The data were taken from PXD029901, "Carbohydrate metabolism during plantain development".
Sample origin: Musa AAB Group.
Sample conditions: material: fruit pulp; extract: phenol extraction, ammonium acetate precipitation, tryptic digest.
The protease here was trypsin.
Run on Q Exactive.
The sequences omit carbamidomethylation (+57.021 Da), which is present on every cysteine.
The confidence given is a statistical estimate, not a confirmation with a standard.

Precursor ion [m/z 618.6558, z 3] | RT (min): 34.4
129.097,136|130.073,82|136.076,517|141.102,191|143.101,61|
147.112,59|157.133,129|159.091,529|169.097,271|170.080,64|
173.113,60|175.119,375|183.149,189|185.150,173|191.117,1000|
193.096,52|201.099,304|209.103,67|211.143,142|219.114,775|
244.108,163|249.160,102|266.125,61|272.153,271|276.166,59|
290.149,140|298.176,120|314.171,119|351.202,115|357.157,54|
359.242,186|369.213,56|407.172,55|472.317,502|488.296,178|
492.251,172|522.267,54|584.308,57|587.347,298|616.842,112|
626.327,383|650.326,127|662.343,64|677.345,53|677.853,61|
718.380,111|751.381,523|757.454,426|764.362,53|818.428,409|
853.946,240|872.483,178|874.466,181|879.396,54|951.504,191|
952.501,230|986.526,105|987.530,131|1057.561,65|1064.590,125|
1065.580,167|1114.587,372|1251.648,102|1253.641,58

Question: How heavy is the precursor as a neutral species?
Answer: 1852.946 Da = 3 × (m/z − 1.00728).

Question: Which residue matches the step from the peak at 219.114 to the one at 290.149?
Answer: Between the peaks lies a gap of 71.035, matching alanine (A), for which the residue mass is 71.037.

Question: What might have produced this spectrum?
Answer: FAAELAHGANN[Deamidated]GLDIALR
How sure: very high

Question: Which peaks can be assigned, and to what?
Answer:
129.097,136 n/a|130.073,82 n/a|136.076,517 n/a|141.102,191 n/a|143.101,61 n/a|
147.112,59 n/a|157.133,129 n/a|159.091,529 n/a|169.097,271 n/a|170.080,64 n/a|
173.113,60 n/a|175.119,375 y1|183.149,189 n/a|185.150,173 n/a|191.117,1000 a2|
193.096,52 n/a|201.099,304 b2-H2O|209.103,67 int(AH)|211.143,142 n/a|219.114,775 b2|
244.108,163 n/a|249.160,102 n/a|266.125,61 int(AHG)|272.153,271 n/a|276.166,59 n/a|
290.149,140 b3|298.176,120 n/a|314.171,119 int(AEL)|351.202,115 n/a|357.157,54 n/a|
359.242,186 y3|369.213,56 n/a|407.172,55 n/a|472.317,502 y4|488.296,178 n/a|
492.251,172 n/a|522.267,54 n/a|584.308,57 n/a|587.347,298 y5|616.842,112 n/a|
626.327,383 y12²⁺|650.326,127 n/a|662.343,64 n/a|677.345,53 n/a|677.853,61 n/a|
718.380,111 y14²⁺|751.381,523 n/a|757.454,426 y7|764.362,53 n/a|818.428,409 y16²⁺|
853.946,240 y17²⁺|872.483,178 y8|874.466,181 n/a|879.396,54 n/a|951.504,191 n/a|
952.501,230 n/a|986.526,105 y9|987.530,131 y9+i|1057.561,65 y10|1064.590,125 n/a|
1065.580,167 n/a|1114.587,372 y11|1251.648,102 y12|1253.641,58 n/a